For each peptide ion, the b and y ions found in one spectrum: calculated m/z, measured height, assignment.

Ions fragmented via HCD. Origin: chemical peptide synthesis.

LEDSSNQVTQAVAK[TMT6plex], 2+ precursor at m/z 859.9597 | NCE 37
```text
moz 243.134, y 13, id b2
moz 358.161, y 11, id b3
moz 376.276, y 61, id y1
moz 445.193, y 3, id b4
moz 447.313, y 99, id y2
moz 546.381, y 55, id y3
moz 617.418, y 58, id y4
moz 646.268, y 6, id b6
moz 745.477, y 29, id y5
moz 774.326, y 7, id b7
moz 846.525, y 100, id y6
moz 873.395, y 3, id b8
moz 945.593, y 33, id y7
moz 1073.652, y 9, id y8
moz 1187.695, y 4, id y9
moz 1274.727, y 2, id y10
```

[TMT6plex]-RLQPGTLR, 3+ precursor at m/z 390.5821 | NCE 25
```text
moz 175.119, y 10, id y1
moz 193.639, y 2, id b1^2
moz 272.166, y 5, id y5^2
moz 288.203, y 1, id y2
moz 314.211, y 3, id b3^2
moz 389.251, y 2, id y3
moz 391.248, y 100, id b5^2
moz 441.772, y 8, id b6^2
moz 446.272, y 4, id y4
moz 498.314, y 8, id b7^2
moz 499.355, y 3, id b2
moz 543.325, y 11, id y5
```

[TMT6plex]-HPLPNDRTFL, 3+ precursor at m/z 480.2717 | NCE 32
```text
moz 132.102, y 4, id y1
moz 184.118, y 4, id b1^2
moz 232.645, y 9, id b2^2
moz 279.170, y 1, id y2
moz 289.187, y 5, id b3^2
moz 367.229, y 100, id b1
moz 431.725, y 34, id y7^2
moz 464.282, y 10, id b2
moz 536.319, y 6, id y4
moz 577.366, y 26, id b3
moz 651.346, y 6, id y5
moz 654.357, y 2, id b9^2
moz 765.389, y 18, id y6
moz 862.442, y 87, id y7
moz 975.526, y 1, id y8
```

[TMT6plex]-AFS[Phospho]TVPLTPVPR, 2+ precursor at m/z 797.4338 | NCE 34
```text
moz 175.119, y 19, id y1
moz 272.172, y 33, id y2
moz 301.207, y 65, id b1
moz 448.276, y 37, id b2
moz 468.293, y 36, id y4
moz 490.300, y 2, id y9^2
moz 569.341, y 13, id y5
moz 682.425, y 3, id y6
moz 779.477, y 100, id y7
moz 815.390, y 16, id b5
moz 878.546, y 15, id y8
moz 979.594, y 27, id y9
moz 1025.527, y 2, id b7
```

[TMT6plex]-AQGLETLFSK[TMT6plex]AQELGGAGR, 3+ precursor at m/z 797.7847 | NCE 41
```text
moz 175.119, y 51, id y1
moz 232.140, y 14, id y2
moz 301.207, y 100, id b1
moz 303.178, y 9, id y3
moz 360.199, y 16, id y4
moz 417.220, y 41, id y5
moz 429.266, y 56, id b2
moz 486.287, y 73, id b3
moz 530.305, y 79, id y6
moz 599.371, y 59, id b4
moz 608.354, y 13, id y10^2
moz 651.870, y 21, id y11^2
moz 659.347, y 26, id y7
moz 725.404, y 24, id y12^2
moz 728.414, y 80, id b5
moz 767.456, y 34, id b10^2
moz 781.946, y 12, id y13^2
moz 787.406, y 32, id y8
moz 802.974, y 20, id b11^2
moz 829.462, y 65, id b6
moz 832.470, y 21, id y14^2
moz 858.443, y 56, id y9
moz 867.004, y 18, id b12^2
moz 896.991, y 13, id y15^2
moz 931.525, y 26, id b13^2
moz 942.546, y 37, id b7
moz 953.533, y 7, id y16^2
moz 982.044, y 20, id y17^2
moz 988.067, y 7, id b14^2
moz 1016.578, y 8, id b15^2
moz 1045.088, y 7, id b16^2
moz 1046.073, y 17, id y18^2
moz 1080.607, y 3, id b17^2
moz 1089.614, y 22, id b8
moz 1109.118, y 22, id b18^2
moz 1176.646, y 12, id b9
moz 1215.701, y 11, id y10
moz 1302.733, y 26, id y11
moz 1449.801, y 22, id y12
moz 1562.885, y 8, id y13
moz 1663.933, y 6, id y14
moz 1792.975, y 5, id y15
```

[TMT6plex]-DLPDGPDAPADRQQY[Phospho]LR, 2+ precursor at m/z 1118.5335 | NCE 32
```text
moz 175.119, y 11, id y1
moz 288.203, y 2, id y2
moz 345.197, y 33, id b1
moz 458.281, y 27, id b2
moz 531.233, y 2, id y3
moz 555.334, y 3, id b3
moz 649.306, y 14, id y10^2
moz 659.291, y 2, id y4
moz 670.361, y 100, id b4
moz 706.820, y 2, id y11^2
moz 727.382, y 5, id b5
moz 755.346, y 2, id y12^2
moz 783.857, y 45, id y13^2
moz 841.370, y 6, id y14^2
moz 889.897, y 15, id y15^2
moz 939.462, y 57, id b7
moz 943.451, y 28, id y6
moz 946.439, y 40, id y16^2
moz 974.936, y 2, id b15^2
moz 1010.499, y 7, id b8
moz 1031.478, y 2, id b16^2
moz 1226.568, y 5, id y9
moz 1293.616, y 11, id b11
moz 1297.605, y 32, id y10
moz 1566.706, y 23, id y13
moz 1778.786, y 2, id y15
```

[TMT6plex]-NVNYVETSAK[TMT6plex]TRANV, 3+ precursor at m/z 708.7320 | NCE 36
```text
moz 232.129, y 7, id y2
moz 344.213, y 59, id b1
moz 443.282, y 43, id b2
moz 459.267, y 7, id y4
moz 494.809, y 8, id y7^2
moz 538.325, y 18, id y8^2
moz 557.324, y 85, id b3
moz 560.315, y 17, id y5
moz 588.849, y 91, id y9^2
moz 653.370, y 26, id y10^2
moz 702.904, y 14, id y11^2
moz 720.388, y 100, id b4
moz 782.940, y 28, id b10^2
moz 784.436, y 20, id y12^2
moz 819.456, y 42, id b5
moz 833.464, y 18, id b11^2
moz 841.457, y 35, id y13^2
moz 890.991, y 36, id y14^2
moz 948.499, y 76, id b6
moz 988.610, y 11, id y7
moz 1075.642, y 16, id y8
moz 1176.690, y 18, id y9
moz 1305.732, y 17, id y10
moz 1404.801, y 11, id y11
```